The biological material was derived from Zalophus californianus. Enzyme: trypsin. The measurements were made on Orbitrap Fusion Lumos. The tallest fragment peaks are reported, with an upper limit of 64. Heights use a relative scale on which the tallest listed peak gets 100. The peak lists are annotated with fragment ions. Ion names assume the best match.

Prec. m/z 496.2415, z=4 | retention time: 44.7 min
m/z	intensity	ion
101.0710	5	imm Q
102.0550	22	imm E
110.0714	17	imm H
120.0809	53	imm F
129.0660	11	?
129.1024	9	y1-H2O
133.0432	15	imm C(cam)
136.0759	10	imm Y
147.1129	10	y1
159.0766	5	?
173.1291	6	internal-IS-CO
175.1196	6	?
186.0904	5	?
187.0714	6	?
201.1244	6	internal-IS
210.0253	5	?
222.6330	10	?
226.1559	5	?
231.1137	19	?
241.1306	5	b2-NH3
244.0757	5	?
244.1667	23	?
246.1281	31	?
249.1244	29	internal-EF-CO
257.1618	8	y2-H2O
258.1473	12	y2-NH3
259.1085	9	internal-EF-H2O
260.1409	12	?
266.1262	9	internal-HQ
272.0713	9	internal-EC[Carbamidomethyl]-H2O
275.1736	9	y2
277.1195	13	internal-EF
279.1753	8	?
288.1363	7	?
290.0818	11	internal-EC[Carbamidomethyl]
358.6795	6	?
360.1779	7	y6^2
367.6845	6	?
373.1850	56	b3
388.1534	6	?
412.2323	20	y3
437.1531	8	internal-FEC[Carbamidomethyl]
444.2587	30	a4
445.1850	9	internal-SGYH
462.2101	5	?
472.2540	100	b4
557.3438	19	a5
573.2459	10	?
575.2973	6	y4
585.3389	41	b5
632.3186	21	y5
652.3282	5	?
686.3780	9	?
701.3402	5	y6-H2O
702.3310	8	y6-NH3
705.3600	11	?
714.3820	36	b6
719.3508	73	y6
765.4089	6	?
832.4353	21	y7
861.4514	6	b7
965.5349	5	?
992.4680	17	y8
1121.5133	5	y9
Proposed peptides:
1. TRDVIEFEC[Carbamidomethyl]ISGYHQK, secure
Modified residues: carbamidomethylation on C9; Calculated monoisotopic mass: 1980.9364 Da; Error: +0.3 ppm; Cleavages seen: 13 of 15; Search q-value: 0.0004